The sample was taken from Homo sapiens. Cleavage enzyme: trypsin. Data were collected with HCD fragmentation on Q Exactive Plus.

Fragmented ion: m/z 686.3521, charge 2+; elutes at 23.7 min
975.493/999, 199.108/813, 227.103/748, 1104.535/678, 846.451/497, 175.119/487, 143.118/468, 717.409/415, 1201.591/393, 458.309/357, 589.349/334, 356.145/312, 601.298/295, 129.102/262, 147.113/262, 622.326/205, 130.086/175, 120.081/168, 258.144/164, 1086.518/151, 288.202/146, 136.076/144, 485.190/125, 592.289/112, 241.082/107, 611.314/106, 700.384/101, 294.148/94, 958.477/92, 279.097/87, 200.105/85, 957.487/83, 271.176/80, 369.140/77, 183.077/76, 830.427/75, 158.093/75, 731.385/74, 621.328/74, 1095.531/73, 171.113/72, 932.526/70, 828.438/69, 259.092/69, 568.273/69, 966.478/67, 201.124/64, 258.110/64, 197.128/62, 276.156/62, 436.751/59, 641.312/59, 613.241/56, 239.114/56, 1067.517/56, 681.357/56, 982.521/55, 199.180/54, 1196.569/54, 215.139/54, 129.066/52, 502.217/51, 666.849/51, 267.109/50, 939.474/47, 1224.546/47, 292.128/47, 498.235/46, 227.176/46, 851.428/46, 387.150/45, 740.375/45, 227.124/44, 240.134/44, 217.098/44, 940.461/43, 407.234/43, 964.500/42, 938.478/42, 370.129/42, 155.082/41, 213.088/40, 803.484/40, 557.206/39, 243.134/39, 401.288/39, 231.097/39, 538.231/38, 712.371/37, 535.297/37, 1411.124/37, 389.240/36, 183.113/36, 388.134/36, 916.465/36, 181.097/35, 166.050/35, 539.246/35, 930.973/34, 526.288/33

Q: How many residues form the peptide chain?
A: The peptide has 12 residues.

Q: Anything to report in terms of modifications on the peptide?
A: No, nothing to report.

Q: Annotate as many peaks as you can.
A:
175.119 → y1 +R
288.202 → y2 +L
401.288 → y3 +L
458.309 → y4 +G
589.349 → y5 +M
717.409 → y6 +Q
846.451 → y7 +E
975.493 → y8 +E
1104.535 → y9 +E
1201.591 → y10 +P
601.298 → y10^2
171.113 → b2 +GI
158.093 → y1-NH3
271.176 → y2-NH3
700.384 → y6-NH3
828.438 → y7-H2O
957.487 → y8-H2O
1086.518 → y9-H2O
592.289 → y10-H2O^2
143.118 → a2
199.108 → internal PE-CO
199.180 → internal LL-CO
227.103 → internal PE
227.176 → internal LL
231.097 → internal EE-CO
241.082 → internal EE-H2O
258.110 → internal EQ
259.092 → internal EE
356.145 → internal PEE
369.140 → internal EEQ-H2O
387.150 → internal EEQ
388.134 → internal EEE
485.190 → internal PEEE

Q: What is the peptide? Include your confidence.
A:
1) GIPEEEQMGLLR 99%